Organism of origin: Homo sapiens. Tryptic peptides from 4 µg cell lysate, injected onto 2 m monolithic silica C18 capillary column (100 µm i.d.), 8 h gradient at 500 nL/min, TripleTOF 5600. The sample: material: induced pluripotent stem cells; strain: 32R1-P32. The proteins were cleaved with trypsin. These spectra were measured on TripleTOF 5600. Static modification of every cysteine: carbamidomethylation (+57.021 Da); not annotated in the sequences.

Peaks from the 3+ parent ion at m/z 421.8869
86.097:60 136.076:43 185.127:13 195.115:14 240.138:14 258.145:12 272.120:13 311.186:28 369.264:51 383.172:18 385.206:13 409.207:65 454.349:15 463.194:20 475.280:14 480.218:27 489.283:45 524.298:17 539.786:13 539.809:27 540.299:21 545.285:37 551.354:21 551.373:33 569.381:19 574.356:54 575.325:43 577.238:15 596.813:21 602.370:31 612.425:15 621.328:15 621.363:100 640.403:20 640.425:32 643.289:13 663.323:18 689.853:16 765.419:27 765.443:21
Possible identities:
- NPNGPYPYTLK (prob. 0.75)
Measured neutral mass: 1262.639 Da
Peak annotations:
L/I immonium 86.097
Y immonium 136.076
y(5) 2+ 311.186
b(4) 383.172
b(5)-NH3 463.194
b(5) 480.218
y(4) 524.298
y(5) 621.363
b(6) 643.289